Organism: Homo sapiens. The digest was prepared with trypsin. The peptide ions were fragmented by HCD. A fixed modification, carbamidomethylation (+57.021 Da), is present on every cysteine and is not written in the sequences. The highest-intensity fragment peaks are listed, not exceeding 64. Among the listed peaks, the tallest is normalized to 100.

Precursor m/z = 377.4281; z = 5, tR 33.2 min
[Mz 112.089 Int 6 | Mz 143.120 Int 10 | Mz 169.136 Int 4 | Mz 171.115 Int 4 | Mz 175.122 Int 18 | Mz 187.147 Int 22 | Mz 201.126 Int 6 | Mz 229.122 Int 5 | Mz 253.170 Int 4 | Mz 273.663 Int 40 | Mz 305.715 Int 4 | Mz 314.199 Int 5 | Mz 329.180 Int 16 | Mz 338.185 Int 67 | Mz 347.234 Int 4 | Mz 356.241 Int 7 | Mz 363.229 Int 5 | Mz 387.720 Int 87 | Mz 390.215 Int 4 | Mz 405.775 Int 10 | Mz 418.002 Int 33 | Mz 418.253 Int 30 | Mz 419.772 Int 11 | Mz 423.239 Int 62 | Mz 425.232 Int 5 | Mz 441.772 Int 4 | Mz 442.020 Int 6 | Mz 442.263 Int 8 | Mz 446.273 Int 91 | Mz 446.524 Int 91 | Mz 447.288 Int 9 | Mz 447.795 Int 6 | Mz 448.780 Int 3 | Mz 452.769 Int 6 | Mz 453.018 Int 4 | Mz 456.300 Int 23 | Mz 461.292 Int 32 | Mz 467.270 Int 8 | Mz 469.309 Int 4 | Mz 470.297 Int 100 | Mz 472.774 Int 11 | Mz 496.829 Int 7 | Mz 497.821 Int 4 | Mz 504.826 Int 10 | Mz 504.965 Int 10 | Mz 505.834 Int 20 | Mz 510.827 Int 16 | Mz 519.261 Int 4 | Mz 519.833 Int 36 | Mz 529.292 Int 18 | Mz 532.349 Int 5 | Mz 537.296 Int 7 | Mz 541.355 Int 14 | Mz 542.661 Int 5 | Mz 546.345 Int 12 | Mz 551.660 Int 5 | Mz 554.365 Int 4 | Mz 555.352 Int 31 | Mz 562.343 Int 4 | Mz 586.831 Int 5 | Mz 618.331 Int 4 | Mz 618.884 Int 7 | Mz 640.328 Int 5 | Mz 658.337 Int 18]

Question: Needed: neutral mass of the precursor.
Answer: Mass (neutral) 1882.104 Da, computed as (m/z − 1.00728) × 5.

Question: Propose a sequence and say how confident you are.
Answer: TIRLARVEVAVESQRR (confidence 99%)

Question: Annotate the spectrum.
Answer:
* 175.122 = y1
* 273.663 = y4^2
* 338.185 = y5^2
* 387.720 = y6^2
* 423.239 = y7^2
* 472.774 = y8^2
* 537.296 = y9^2
* 586.831 = y10^2
* 467.270 = y12^3
* 504.965 = y13^3
* 356.241 = b6^2
* 405.775 = b7^2
* 470.297 = b8^2
* 519.833 = b9^2
* 555.352 = b10^2
* 314.199 = y2-NH3
* 442.263 = y3-NH3
* 529.292 = y4-NH3
* 658.337 = y5-NH3
* 329.180 = y5-H2O^2
* 347.234 = b6-H2O^2
* 461.292 = b8-H2O^2
* 510.827 = b9-H2O^2
* 546.345 = b10-H2O^2
* 187.147 = a2
* 143.120 = internal-VA-CO
* 171.115 = internal-VA
* 201.126 = internal-VE-CO
* 229.122 = internal-VE
* 112.089 = Imm-R-NH3

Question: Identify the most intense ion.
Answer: m/z 470.297 is identified as b8^2, representing the first 8 residues (TIRLARVE), charge 2+.

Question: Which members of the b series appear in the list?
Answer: b6, b7, b8, b9 and b10.